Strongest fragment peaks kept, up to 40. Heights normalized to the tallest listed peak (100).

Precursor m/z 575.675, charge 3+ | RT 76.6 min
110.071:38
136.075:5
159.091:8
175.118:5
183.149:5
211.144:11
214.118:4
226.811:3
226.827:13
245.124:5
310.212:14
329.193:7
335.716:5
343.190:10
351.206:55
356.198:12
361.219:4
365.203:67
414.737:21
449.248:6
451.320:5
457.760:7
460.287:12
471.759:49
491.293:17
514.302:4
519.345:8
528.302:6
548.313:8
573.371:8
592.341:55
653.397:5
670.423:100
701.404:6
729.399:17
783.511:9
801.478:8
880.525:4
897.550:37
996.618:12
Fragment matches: y1 at 175.118, y3 at 361.219, y4 at 460.287, y5 at 573.371, y6 at 670.423, y6(2+) at 335.716, y7 at 783.511, y8 at 897.550, y9 at 996.618, b1 at 491.293, b2 at 592.341, b3 at 729.399, b3(2+) at 365.203, b4(2+) at 414.737, b5(2+) at 471.759, b6(2+) at 528.302, y2-NH3 at 245.124, y6-NH3 at 653.397, y8-NH3 at 880.525, b3-H2O(2+) at 356.198, a3 at 701.404, internal IP-CO at 183.149, internal IP at 211.144, internal VN at 214.118, internal PLV at 310.212, immonium H at 110.071, immonium W at 159.091
Assignment: [TMTpro]-WTHVNIPLVVSR (firm)
Share of listed intensity explained: 79%; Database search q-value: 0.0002; Precursor neutral mass: 1724.003 Da; Order not shown by the fragments: V10-S11

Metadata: The proteins underwent trypsin digestion. The mass spectrometer used for acquisition was Orbitrap Fusion Lumos.